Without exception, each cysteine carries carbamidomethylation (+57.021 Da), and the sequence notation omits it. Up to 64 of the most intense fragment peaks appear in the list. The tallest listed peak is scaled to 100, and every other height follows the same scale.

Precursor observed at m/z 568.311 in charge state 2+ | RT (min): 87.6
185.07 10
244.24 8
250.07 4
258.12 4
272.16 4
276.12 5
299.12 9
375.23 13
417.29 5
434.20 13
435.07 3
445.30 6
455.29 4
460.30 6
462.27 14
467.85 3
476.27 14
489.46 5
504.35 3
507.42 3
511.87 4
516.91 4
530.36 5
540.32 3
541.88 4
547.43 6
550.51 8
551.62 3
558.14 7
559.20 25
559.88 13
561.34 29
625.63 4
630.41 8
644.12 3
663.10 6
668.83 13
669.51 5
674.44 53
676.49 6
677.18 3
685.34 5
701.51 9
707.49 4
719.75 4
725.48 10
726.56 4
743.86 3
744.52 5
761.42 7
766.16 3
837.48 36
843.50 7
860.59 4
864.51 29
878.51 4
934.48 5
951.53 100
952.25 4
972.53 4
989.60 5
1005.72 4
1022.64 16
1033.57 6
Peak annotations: 276.12 y2 +EK, 375.23 y3 +V, 561.34 y4 +W, 674.44 y5 +L, 837.48 y6 +Y, 951.53 y7 +N, 476.27 y7(2+), 1022.64 y8 +A, 511.87 y8(2+), 185.07 b2 +LA, 299.12 b3 +N, 462.27 b4 +Y, 761.42 b6 +LW, 860.59 b7 +V, 989.60 b8 +E, 258.12 y2-H2O, 934.48 y7-NH3, 445.30 b4-NH3, 843.50 b7-NH3, 972.53 b8-NH3, 559.20 parent-H2O(2+)
Assignment: LANYLWVEK
Est. probability: 0.99
Alternative assignments: nothing close
Molecular formula: C55H82N12O14
Calculated monoisotopic mass: 1134.6073 Da
Explained intensity: 59%
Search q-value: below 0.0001
From protein: Glycine cleavage system H-like protein (SAV0324, A0A0H3JT43)
Taxon: Staphylococcus aureus
Residues whose order the peaks leave open: none

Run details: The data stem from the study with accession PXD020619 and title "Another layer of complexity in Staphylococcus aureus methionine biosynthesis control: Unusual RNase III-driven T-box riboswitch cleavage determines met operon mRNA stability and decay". Taxon: Staphylococcus aureus subsp. aureus str. Newman. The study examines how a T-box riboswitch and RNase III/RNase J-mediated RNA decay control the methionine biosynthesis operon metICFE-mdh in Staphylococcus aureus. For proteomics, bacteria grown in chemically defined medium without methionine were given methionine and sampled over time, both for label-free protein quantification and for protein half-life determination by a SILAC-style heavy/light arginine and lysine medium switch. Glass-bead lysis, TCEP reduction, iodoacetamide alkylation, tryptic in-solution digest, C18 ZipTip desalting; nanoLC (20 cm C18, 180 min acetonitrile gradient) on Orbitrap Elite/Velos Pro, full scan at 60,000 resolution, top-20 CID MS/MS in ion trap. The proteins had been digested by trypsin. The fragmentation method was CID. Low-resolution MS/MS; allow 0.5 m/z on fragment masses.